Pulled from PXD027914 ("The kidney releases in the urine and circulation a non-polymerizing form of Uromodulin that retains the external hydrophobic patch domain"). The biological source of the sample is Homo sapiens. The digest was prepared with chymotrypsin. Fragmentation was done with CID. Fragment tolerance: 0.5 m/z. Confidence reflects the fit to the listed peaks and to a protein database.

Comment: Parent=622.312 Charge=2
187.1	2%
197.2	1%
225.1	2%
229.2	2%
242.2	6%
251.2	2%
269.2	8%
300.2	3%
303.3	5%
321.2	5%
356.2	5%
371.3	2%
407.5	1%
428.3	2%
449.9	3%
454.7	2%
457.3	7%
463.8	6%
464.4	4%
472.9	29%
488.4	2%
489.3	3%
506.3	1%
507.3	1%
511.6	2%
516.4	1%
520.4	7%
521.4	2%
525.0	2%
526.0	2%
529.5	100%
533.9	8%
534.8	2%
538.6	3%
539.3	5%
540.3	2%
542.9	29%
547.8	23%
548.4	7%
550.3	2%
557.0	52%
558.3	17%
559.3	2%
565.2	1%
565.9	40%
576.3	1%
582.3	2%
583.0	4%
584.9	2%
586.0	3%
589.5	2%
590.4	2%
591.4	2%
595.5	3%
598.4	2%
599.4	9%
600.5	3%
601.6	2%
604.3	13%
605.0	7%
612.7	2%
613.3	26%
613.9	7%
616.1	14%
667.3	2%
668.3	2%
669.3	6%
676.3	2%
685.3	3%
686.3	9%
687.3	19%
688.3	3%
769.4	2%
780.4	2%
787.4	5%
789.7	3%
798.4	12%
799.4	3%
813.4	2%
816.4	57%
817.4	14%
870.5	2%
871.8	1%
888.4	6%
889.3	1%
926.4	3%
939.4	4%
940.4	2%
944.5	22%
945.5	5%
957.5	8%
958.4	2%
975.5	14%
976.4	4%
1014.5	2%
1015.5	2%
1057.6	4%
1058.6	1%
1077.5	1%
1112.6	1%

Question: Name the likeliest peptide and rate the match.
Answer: GEIKEETTSHL, very strong

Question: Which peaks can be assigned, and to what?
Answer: y9^2 = 529.5; y7 = 816.4; b10^2 = 557.0; y8^2 = 472.9; p-18^2 = 613.3; y8 = 944.5; y6 = 687.3; y5 = 558.3; b9 = 975.5; y7+i = 817.4; y7-18 = 798.4; b6 = 686.3; y2 = 269.2; b9-18 = 957.5; y4 = 457.3; b8 = 888.4; b5-18 = 539.3; y8+i = 945.5; y3 = 356.2; b7 = 787.4; b9+i = 976.4; y9 = 1057.6; b3 = 300.2; y8-18 = 926.4; y6+i = 688.3; y7-18+i = 799.4; b8-18 = 870.5; y5+i = 559.3; b4 = 428.3; y2-18 = 251.2; b8+i = 889.3; y9+i = 1058.6

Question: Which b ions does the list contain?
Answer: b3, b4, b6, b7, b8, b9 and b10.

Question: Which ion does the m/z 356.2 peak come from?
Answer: The ion observed at m/z 356.2 is y3. It represents the last 3 residues (SHL), charge 1+.

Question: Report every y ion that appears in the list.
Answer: y2, y3, y4, y5, y6, y7, y8 and y9.